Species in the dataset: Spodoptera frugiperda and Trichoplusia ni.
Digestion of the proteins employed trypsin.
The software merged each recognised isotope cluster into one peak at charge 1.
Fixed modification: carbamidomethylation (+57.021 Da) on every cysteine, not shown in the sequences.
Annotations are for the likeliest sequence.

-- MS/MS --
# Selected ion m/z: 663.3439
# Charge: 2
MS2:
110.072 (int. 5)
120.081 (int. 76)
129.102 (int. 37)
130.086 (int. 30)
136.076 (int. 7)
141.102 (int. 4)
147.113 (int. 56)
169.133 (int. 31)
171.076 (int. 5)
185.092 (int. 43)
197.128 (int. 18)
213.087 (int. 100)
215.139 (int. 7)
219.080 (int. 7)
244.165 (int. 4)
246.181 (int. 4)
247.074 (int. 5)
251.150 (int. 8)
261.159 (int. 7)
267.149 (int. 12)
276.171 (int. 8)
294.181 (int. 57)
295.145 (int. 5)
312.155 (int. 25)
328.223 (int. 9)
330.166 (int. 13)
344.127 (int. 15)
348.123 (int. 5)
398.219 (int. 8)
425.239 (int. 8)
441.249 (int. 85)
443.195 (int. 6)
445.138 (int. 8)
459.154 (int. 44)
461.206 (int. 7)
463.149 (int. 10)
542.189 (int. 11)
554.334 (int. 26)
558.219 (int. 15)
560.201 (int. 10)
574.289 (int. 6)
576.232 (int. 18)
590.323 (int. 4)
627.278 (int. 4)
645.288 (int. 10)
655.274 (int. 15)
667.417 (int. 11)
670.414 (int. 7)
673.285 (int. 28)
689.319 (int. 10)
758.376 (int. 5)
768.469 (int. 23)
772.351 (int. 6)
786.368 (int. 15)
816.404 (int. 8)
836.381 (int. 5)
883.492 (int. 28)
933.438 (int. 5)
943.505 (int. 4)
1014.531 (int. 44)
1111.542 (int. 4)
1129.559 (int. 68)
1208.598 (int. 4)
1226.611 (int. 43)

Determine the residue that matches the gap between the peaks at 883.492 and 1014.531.
It works out to 131.039, which fits methionine (M) (residue mass 131.040).

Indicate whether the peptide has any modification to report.
Negative.

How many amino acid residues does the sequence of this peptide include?
Its length is 11 residues.

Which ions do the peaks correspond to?
y1: 147.113
y2: 294.181
y3: 441.249
y4: 554.334
y5: 667.417
y6: 768.469
y7: 883.492
y8: 1014.531
y9: 1129.559
y10: 1226.611
b2: 197.128
b3: 312.155
b4: 443.195
b5: 558.219
b7: 772.351
y1-H2O: 129.102
y1-NH3: 130.086
y2-H2O: 276.171
y9-H2O: 1111.542
y10-H2O: 1208.598
a2: 169.133
int. PD-CO: 185.092
int. PD: 213.087
int. TL: 215.139
int. DM-CO: 219.080
int. DM: 247.074
int. IF: 261.159
int. FF-CO: 267.149
int. FF: 295.145
int. TLI: 328.223
int. DTL: 330.166
int. PDM: 344.127
int. MDT: 348.123
int. PDMD: 459.154
int. MDTL: 461.206
int. DMDT: 463.149
int. PDMDT: 560.201
int. PDMDTL: 673.285
imm. F: 120.081

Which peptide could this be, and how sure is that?
1. VPDMDTLIFFK (0.99)

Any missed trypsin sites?
There are none.

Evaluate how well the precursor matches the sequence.
Calculated m/z: 663.3441; error: -0.3 ppm.

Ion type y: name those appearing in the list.
y1, y2, y3, y4, y5, y6, y7, y8, y9 and y10.

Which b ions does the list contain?
b2, b3, b4, b5 and b7.